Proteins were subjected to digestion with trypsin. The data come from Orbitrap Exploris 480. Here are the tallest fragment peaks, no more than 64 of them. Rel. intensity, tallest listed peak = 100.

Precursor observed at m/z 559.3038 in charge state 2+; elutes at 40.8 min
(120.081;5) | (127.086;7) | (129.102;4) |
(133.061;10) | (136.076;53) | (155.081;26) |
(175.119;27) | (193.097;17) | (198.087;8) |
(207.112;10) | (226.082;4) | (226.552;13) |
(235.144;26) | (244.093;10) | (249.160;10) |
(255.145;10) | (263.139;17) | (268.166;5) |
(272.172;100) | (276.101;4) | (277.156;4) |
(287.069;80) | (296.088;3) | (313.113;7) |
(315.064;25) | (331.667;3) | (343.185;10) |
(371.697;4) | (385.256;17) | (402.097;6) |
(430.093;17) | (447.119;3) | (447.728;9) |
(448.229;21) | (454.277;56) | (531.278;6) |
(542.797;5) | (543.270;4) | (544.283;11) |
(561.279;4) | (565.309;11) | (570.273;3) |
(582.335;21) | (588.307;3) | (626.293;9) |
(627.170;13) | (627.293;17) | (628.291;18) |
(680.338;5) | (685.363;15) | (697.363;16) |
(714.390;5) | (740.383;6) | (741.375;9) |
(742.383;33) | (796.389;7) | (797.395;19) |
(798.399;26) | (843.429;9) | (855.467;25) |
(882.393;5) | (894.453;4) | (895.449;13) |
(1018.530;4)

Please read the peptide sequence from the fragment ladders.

The precursor has m/z 559.3038 and charge 2+, which gives a neutral mass of 1116.593 Da.

For the y series, read from the C-terminus and start from water plus a proton (19.018):
y1 175.119: +156.101 = R
y 588.307: +413.188 = an unread stretch
y 685.363: +97.056 = P
y 742.383: +57.020 = G
y 855.467: +113.084 = L/I
y 1018.530: +163.063 = Y
What is left from the last y ion to MH+: 99.07 = V

Sequence with mass gaps: VYLGP<413.188>R. Any L could be I.

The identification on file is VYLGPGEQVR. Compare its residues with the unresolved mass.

413.188: GEQV, 413.191 by calculation
Peptide mass: 1116.593 Da (calculated).

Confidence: firm
Identified fragments: 136.08 Imm-Y; 742.38 y7; 175.12 y1; 235.14 a2; 855.47 y8; 263.14 b2; 685.36 y6; 343.19 y6++; 268.17 LGP internal; 1018.53 y9; 371.70 y7++; 588.31 y5